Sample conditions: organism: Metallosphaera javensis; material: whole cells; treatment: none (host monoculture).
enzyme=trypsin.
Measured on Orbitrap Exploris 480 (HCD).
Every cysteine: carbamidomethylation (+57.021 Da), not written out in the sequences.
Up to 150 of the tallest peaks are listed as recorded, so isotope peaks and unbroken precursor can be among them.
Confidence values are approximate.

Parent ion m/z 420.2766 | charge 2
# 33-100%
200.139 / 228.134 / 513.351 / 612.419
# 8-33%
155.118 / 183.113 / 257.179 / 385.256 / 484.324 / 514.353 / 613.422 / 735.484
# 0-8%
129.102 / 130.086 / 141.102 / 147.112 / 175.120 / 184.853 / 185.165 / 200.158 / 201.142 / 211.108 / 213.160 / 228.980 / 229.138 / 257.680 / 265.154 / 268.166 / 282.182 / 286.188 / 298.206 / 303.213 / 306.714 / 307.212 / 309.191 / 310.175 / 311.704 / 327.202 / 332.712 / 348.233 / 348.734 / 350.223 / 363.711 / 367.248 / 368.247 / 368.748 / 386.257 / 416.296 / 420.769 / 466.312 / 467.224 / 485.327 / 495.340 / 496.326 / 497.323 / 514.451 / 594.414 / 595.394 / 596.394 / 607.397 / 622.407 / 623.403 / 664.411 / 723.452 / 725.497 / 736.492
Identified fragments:
y1+	147.112
y2+	303.213
y3+	416.296
y4+	513.351
y4++	257.179
y5+	612.419
y5++	306.714
y6+	725.497
b2+	228.134
b3+	327.202
y1-H2O+	129.102
y1-NH3+	130.086
y2-NH3+	286.188
y4-H2O+	495.340
y4-NH3+	496.326
y5-NH3+	595.394
b2-NH3+	211.108
b3-H2O+	309.191
b3-NH3+	310.175
a2+	200.139
internal-IV-CO	185.165
internal-IV	213.160
internal-PLR	367.248
internal-VPLR	466.312
a2+ iso1	201.142
b2+ iso1	229.138
y4++ iso1	257.680
y4+ iso1	514.353
y5-NH3+ iso1	596.394
y5+ iso1	613.422
Best candidate: NIVPLRK [0.99]
PTMs: none
Chemical formula: C38H70N12O9
Theoretical neutral mass: 838.5389 Da
Mass error: -0.3 ppm
Bond coverage: 6 of 6
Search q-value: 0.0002